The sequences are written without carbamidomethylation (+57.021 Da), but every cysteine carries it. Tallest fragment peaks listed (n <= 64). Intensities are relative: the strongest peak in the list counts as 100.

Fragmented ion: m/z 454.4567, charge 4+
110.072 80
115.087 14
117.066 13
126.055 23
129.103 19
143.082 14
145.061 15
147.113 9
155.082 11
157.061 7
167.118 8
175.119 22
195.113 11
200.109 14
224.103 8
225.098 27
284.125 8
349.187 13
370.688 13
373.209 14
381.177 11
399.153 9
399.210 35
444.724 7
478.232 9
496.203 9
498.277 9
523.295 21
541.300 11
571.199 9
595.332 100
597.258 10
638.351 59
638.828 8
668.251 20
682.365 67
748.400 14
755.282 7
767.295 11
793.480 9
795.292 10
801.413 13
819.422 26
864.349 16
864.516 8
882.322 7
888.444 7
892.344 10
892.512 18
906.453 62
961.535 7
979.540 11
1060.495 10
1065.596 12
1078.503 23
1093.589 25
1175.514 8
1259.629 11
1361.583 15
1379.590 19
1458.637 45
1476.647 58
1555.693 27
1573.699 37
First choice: GSPPPGEN(deam)GDSHSPVHSR, fairly confident, 95%
Mods: deamidation on N8
Chemical formula: C74H111N25O29
Calculated monoisotopic mass: 1813.7980 Da
Bonds covered: 12 of 17
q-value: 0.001
Fragment annotation: 175.12 y1, 399.21 y3, 200.11 y3^2+, 498.28 y4, 595.33 y5, 682.37 y6, 819.42 y7, 906.45 y8, 1078.50 y10, 1379.59 y13, 1476.65 y14, 1573.70 y15, 145.06 b2, 801.41 y7-H2O, 888.44 y8-H2O, 444.72 y8-H2O^2+, 1060.50 y10-H2O, 1175.51 y11-H2O, 1361.58 y13-H2O, 1458.64 y14-H2O, 1555.69 y15-H2O, 224.10 b3-H2O, 117.07 a2, 155.08 internal PG, 167.12 internal PP-CO, 195.11 internal PP, 225.10 internal SH, 284.13 internal PGE, 349.19 internal PPPG, 381.18 internal PPGE, 399.15 internal PGEN(deam), 478.23 internal PPPGE, 496.20 internal PPGEN(deam), 571.20 internal PGEN(deam)GD, 110.07 immonium H

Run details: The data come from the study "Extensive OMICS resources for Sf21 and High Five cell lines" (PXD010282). Species listed for the study: Spodoptera frugiperda and Trichoplusia ni. Experimental condition: strain: Sf21; material: cells; extract: tryptic peptides, high pH reversed-phase prefractionated; method: MaxQuant Andromeda peak list, HCD FTMS. The peptides result from digestion with trypsin. Peaks come from MaxQuant's processed lists, in which most multiply charged fragments are given as 1+.